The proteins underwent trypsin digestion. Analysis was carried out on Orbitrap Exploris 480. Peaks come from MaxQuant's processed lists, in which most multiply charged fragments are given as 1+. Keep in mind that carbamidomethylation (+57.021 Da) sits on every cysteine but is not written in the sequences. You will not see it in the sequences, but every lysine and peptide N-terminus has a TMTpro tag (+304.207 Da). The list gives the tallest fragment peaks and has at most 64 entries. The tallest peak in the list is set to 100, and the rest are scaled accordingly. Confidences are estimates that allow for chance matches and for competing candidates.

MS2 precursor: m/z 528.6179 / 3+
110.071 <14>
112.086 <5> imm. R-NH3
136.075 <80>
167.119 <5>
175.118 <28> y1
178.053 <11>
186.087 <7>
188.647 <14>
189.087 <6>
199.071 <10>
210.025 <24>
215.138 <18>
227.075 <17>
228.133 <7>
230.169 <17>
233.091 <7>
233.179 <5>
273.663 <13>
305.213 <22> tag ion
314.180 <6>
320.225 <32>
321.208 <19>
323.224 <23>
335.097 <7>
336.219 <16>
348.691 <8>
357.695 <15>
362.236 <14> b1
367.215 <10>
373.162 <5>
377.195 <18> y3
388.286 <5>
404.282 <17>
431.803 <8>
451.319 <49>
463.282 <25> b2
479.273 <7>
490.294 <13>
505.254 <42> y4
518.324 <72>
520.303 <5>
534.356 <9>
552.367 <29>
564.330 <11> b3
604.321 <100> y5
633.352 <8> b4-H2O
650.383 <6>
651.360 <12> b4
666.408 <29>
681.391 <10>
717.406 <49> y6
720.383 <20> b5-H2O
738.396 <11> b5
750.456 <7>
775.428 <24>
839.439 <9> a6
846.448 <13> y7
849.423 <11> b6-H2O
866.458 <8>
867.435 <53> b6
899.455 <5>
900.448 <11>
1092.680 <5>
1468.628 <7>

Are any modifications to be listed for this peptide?
None.

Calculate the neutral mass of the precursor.
1582.832 Da, where the mass equals 3 times (m/z − 1.00728).

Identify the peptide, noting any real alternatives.
GTTSSEIVQMAR 0.99

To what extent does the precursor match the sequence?
Taking 528.6176 as the calculated m/z, the error equals +0.6 ppm.

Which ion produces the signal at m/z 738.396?
mz=738.396; ion=b5; description=the first 5 residues (GTTSS), charge 1+

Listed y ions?
y1, y3, y4, y5, y6 and y7.

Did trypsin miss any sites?
Zero missed sites.